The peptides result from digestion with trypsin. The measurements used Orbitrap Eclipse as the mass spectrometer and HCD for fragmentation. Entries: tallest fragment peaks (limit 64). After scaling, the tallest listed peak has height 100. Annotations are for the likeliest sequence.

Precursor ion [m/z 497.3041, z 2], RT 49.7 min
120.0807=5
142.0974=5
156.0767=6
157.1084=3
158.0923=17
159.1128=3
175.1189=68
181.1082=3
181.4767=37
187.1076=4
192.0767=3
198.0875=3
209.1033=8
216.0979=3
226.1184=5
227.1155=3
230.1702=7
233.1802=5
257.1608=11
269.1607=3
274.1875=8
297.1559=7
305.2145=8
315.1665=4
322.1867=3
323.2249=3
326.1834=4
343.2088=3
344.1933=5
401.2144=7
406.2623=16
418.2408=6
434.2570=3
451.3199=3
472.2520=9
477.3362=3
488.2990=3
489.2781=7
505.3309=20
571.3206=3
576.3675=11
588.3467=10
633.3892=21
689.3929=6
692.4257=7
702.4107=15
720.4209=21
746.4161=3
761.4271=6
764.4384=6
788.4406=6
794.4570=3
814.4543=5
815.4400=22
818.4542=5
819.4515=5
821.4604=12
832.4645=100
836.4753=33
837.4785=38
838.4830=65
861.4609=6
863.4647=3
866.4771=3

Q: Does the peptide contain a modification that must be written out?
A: Yes. On the peptide: a TMTpro tag on the N-terminus.

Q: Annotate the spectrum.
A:
175.12	y1
720.42	b5
633.39	b4
505.33	b2
158.09	y1-NH3
406.26	b1
702.41	b5-H2O
576.37	b3
257.16	y2-NH3
588.35	y6
472.25	y5-NH3
274.19	y2
305.21	cleaved tag
692.43	a5
401.21	y4-NH3
489.28	y5
418.24	y4
344.19	y3-NH3
315.17	int(VAGS)
477.34	a2
343.21	y3-H2O
571.32	y6-NH3
488.30	prec-H2O^2+
157.11	y1-H2O
216.10	int(AGS)
198.09	int(AGS-H2O)

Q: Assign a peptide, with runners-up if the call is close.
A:
* (+304.21)-TVAGSVR [almost certain]

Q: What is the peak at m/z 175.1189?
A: The ion at m/z 175.1189 is y1, corresponding to the last residue (R), charge 1+.

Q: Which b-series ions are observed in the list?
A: b1, b2, b3, b4 and b5.

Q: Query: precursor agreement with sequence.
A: The error is -0.3 ppm, given a calculated m/z of 497.3042.